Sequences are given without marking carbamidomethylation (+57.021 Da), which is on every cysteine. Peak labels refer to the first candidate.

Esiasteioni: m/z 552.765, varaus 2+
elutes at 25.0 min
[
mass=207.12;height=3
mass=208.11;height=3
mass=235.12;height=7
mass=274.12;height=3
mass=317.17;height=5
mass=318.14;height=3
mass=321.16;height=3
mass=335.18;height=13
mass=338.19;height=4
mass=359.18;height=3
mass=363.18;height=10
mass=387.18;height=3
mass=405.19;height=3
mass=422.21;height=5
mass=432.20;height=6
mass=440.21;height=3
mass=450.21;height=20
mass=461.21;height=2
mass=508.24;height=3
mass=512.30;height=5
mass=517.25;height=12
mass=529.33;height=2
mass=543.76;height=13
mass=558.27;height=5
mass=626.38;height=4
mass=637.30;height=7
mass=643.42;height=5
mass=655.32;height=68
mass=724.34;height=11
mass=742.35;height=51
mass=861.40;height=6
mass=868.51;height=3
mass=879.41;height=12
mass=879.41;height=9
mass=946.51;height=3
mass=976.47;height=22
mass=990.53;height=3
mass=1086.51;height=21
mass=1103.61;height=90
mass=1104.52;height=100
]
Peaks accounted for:
207.12,internal PH-CO
208.11,b3-H2O
235.12,internal PH
318.14,internal PGY
321.16,y2-NH3
335.18,a4
338.19,y2
363.18,b4
422.21,a5
432.20,b5-H2O
440.21,y7^2
450.21,b5
508.24,y9-H2O^2
517.25,y9^2
543.76,precursor-H2O^2
558.27,y4
655.32,y5
724.34,y6-H2O
742.35,y6
861.40,y7-H2O
879.41,y7
976.47,y8
1104.52,precursor
Interpretation: AGPHSPGYYR (0.99)
Theoretical neutral mass: 1103.5148 Da
Explained intensity: 69%
Cleavages seen: 7 of 9
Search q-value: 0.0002
Source protein: Zinc metalloprotease (CCNA_03619, A0A0H3CCN8)
Position in protein: 663-672
Protein's organism: Caulobacter vibrioides
Specificity: one end was not made by the enzyme
Order taken from the database: G7-Y8, Y9-R10

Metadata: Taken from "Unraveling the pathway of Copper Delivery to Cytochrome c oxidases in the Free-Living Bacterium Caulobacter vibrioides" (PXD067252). The analysed material came from Caulobacter vibrioides NA1000. Experimental condition: strain: NA1000; material: whole cells. Proteolysis: trypsin. Measured on timsTOF Pro.